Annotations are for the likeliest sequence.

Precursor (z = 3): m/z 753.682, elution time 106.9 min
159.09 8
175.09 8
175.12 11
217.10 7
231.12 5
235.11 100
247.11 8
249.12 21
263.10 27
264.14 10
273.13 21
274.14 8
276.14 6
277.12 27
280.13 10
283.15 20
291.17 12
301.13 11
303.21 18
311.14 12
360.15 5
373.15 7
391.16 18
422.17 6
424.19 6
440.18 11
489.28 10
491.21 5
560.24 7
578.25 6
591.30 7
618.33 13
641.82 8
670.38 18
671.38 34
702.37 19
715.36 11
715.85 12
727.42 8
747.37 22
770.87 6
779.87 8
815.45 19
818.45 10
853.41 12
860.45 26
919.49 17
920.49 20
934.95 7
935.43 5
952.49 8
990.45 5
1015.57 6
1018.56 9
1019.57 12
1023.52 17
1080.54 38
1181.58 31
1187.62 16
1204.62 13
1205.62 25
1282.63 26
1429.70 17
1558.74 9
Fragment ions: 231.12 (internal FT-H2O), 235.11 (a2), 249.12 (internal FT), 263.10 (b2), 276.14 (internal FQ), 277.12 (internal FE), 283.15 (internal YF-CO), 303.21 (y2), 311.14 (internal YF), 373.15 (b3-H2O), 391.16 (b3), 422.17 (internal YFE-H2O), 424.19 (internal FEF), 440.18 (internal YFE), 489.28 (y4), 591.30 (y10++), 618.33 (y5), 641.82 (y11++), 715.36 (y12++), 715.85 (y12++ M+1), 747.37 (y6), 770.87 (y13-H2O++), 779.87 (y13++), 853.41 (y14++), 860.45 (y7), 934.95 (y15++), 990.45 (y16-NH3++), 1023.52 (y8), 1080.54 (y9), 1181.58 (y10), 1282.63 (y11), 1429.70 (y12), 1558.74 (y13)
What it could be:
#1 DFQYFEFTTGYLEEADRK 99%
Share of listed intensity explained: 60%
Neutral mass: 2258.024 Da

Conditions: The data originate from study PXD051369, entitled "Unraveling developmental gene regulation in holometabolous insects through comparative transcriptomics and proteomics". The origin of the sample is Bombyx mori. Sample conditions: material: whole animal; time: pupa, day 3 post-pupation; stage: pupa. Protein cleavage by trypsin. The instrument was Orbitrap Exploris 480, and the fragmentation method was HCD.